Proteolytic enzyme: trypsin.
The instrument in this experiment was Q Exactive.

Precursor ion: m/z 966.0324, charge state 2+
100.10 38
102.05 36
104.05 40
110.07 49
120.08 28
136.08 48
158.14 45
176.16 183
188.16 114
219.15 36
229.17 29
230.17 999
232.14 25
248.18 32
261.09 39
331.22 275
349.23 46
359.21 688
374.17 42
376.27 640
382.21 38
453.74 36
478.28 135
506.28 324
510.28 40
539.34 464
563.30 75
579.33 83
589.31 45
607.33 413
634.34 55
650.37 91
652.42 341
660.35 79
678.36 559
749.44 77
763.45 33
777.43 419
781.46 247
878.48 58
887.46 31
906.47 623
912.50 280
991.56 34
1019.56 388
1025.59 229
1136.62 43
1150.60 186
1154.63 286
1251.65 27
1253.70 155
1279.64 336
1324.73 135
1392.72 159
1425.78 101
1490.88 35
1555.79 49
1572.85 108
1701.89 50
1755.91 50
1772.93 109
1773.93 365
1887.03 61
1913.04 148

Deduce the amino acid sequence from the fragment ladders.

In neutral form, the 2+ precursor at m/z 966.0324 has a mass of 1930.050 Da.

y fragments, read from the C-terminus, starting with one water and one proton (19.018):
y1 376.27: +357.25 = K(+229.16)
y2 539.34: +163.07 = Y
y3 652.42: +113.08 = L/I
y4 781.46: +129.04 = E
y5 912.50: +131.04 = M
y6 1025.59: +113.09 = L/I
y7 1154.63: +129.04 = E
y8 1253.70: +99.07 = V
y9 1324.73: +71.03 = A
y10 1425.78: +101.05 = T
y11 1572.85: +147.07 = F
From the final y ion to the whole peptide (MH+): 358.21 = E with the terminal +229.16

Start at 1.007 (a proton) and follow the b series from the N-terminus:
b1 359.21: +358.20 = E with the terminal +229.16
b2 506.28: +147.07 = F
b3 607.33: +101.05 = T
b4 678.36: +71.03 = A
b5 777.43: +99.07 = V
b6 906.47: +129.04 = E
b7 1019.56: +113.09 = L/I
b8 1150.60: +131.04 = M
b9 1279.64: +129.04 = E
b10 1392.72: +113.08 = L/I
b11 1555.79: +163.07 = Y
Whole peptide (MH+, less water) minus the last b ion: 357.26 = K(+229.16)

The match is [TMT6plex]-EFTAVELMELYK[TMT6plex] (calculated mass 1930.053 Da). The mass differences alone cannot distinguish L from I.

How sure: very high
Peak identities:
376.27	y1
539.34	y2
652.42	y3
781.46	y4
912.50	y5
1025.59	y6
1154.63	y7
1253.70	y8
1324.73	y9
1425.78	y10
1572.85	y11
359.21	b1
506.28	b2
607.33	b3
678.36	b4
777.43	b5
906.47	b6
1019.56	b7
1150.60	b8
1279.64	b9
1392.72	b10
1555.79	b11
763.45	y4-H2O
1136.62	y7-H2O
589.31	b3-H2O
660.35	b4-H2O
331.22	a1
478.28	a2
579.33	a3
650.37	a4
749.44	a5
878.48	a6
991.56	a7
1251.65	a9
261.09	int(ME)
374.17	int(ELM)
102.05	Imm-E
104.05	Imm-M
120.08	Imm-F
136.08	Imm-Y
230.17	intact tag